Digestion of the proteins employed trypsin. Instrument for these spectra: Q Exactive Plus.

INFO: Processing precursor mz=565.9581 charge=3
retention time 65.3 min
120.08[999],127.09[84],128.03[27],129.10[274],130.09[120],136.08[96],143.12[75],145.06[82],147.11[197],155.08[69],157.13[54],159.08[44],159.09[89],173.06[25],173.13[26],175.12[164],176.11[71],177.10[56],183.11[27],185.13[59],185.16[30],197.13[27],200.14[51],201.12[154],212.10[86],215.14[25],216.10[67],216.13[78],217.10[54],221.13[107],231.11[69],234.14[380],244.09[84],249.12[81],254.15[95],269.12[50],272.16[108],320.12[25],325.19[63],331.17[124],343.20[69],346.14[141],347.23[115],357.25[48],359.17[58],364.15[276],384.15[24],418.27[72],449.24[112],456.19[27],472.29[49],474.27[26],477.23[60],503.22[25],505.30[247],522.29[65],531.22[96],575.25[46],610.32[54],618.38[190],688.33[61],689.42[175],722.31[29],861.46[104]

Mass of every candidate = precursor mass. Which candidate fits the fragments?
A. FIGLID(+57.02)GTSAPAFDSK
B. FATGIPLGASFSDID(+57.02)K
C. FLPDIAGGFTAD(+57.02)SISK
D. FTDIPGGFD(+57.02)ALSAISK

Answer D: FTDIPGGFD(+57.02)ALSAISK. Tally of matched b and y ions: 2 for A, 1 for B, 3 for C and 13 for D.

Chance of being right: 0.90
Identified fragments: 120.08 (imm(F)), 127.09 (internal-PG-CO), 129.10 (y1-H2O), 130.09 (y1-NH3), 147.11 (y1), 155.08 (internal-PG), 157.13 (internal-AL-CO), 159.08 (internal-SA), 185.13 (internal-AL), 201.12 (y4-NH3++), 212.10 (internal-PGG), 216.10 (internal-D(+57.02)A-CO), 216.13 (y2-H2O), 221.13 (a2), 231.11 (b2-H2O), 234.14 (y2), 244.09 (internal-D(+57.02)A), 249.12 (b2), 254.15 (internal-ALS-H2O), 272.16 (internal-ALS), 320.12 (internal-FD(+57.02)), 325.19 (internal-IPGG), 343.20 (internal-ALSA), 346.14 (b3-H2O), 347.23 (y3), 359.17 (internal-PGGF), 364.15 (b3), 418.27 (y4), 449.24 (a4), 477.23 (b4), 505.30 (y5), 531.22 (internal-PGGFD(+57.02)), 610.32 (y12++), 618.38 (y6), 688.33 (b7), 689.42 (y7), 861.46 (y8)